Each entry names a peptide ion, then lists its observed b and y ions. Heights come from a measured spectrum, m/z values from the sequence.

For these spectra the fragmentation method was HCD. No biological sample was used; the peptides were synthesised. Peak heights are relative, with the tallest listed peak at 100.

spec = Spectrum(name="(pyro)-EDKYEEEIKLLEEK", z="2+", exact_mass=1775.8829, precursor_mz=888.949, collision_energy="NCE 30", peaks=[(147.113, 38.0, "y1"), (227.066, 3.0, "b2"), (276.155, 96.0, "y2"), (355.161, 30.0, "b3"), (405.198, 66.0, "y3"), (518.225, 83.0, "b4"), (518.282, 54.0, "y4"), (630.311, 10.0, "b10(2+)"), (631.366, 71.0, "y5"), (647.267, 61.0, "b5"), (686.853, 4.0, "b11(2+)"), (711.872, 29.0, "y11(2+)"), (751.375, 4.0, "b12(2+)"), (759.461, 79.0, "y6"), (775.919, 61.0, "y12(2+)"), (815.896, 20.0, "b13(2+)"), (872.545, 52.0, "y7"), (905.352, 39.0, "b7"), (1001.588, 52.0, "y8"), (1018.436, 46.0, "b8"), (1130.630, 79.0, "y9"), (1146.531, 27.0, "b9"), (1259.673, 100.0, "y10"), (1372.699, 34.0, "b11"), (1422.736, 33.0, "y11"), (1501.742, 36.0, "b12"), (1630.785, 13.0, "b13")])

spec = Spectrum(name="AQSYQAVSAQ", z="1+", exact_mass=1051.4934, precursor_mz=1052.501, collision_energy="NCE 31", peaks=[(147.076, 22.0, "y1"), (200.103, 86.0, "b2"), (287.135, 30.0, "b3"), (305.146, 26.0, "y3"), (404.214, 21.0, "y4"), (450.198, 100.0, "b4"), (578.257, 45.0, "b5"), (649.294, 70.0, "b6"), (748.362, 27.0, "b7"), (835.394, 23.0, "b8")])

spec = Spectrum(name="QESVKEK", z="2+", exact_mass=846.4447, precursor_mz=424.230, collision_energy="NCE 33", peaks=[(147.113, 72.0, "y1"), (252.163, 3.0, "y4(2+)"), (258.108, 10.0, "b2"), (276.155, 63.0, "y2"), (295.679, 33.0, "y5(2+)"), (345.140, 4.0, "b3"), (360.200, 3.0, "y6(2+)"), (404.250, 100.0, "y3"), (503.319, 28.0, "y4"), (590.351, 95.0, "y5"), (701.346, 23.0, "b6"), (719.393, 19.0, "y6")])

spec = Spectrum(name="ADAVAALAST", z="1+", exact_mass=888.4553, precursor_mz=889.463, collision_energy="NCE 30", peaks=[(187.071, 4.0, "b2"), (207.098, 6.0, "y2"), (258.108, 41.0, "b3"), (278.135, 3.0, "y3"), (357.177, 41.0, "b4"), (391.219, 2.0, "y4"), (428.214, 77.0, "b5"), (462.256, 2.0, "y5"), (499.251, 100.0, "b6"), (533.293, 1.0, "y6"), (612.335, 46.0, "b7"), (683.372, 11.0, "b8"), (770.404, 1.0, "b9")])

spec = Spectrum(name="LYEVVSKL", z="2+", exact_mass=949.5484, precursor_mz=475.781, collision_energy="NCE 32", peaks=[(132.102, 18.0, "y1"), (260.197, 59.0, "y2"), (277.155, 68.0, "b2"), (347.229, 100.0, "y3"), (406.197, 34.0, "b3"), (419.239, 3.0, "y7(2+)"), (446.297, 59.0, "y4"), (505.266, 8.0, "b4"), (545.366, 53.0, "y5"), (674.408, 93.0, "y6"), (837.472, 46.0, "y7")])

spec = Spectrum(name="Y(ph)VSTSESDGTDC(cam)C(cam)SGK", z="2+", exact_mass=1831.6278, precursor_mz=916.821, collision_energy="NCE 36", peaks=[(204.134, 17.0, "y2"), (291.166, 33.0, "y3"), (343.105, 63.0, "b2"), (430.137, 36.0, "b3"), (451.197, 42.0, "y4"), (611.228, 75.0, "y5"), (726.255, 41.0, "y6"), (827.302, 23.0, "y7"), (884.324, 100.0, "y8"), (999.351, 56.0, "y9"), (1086.383, 94.0, "y10"), (1215.425, 33.0, "y11"), (1302.457, 48.0, "y12"), (1403.505, 12.0, "y13"), (1490.537, 18.0, "y14")])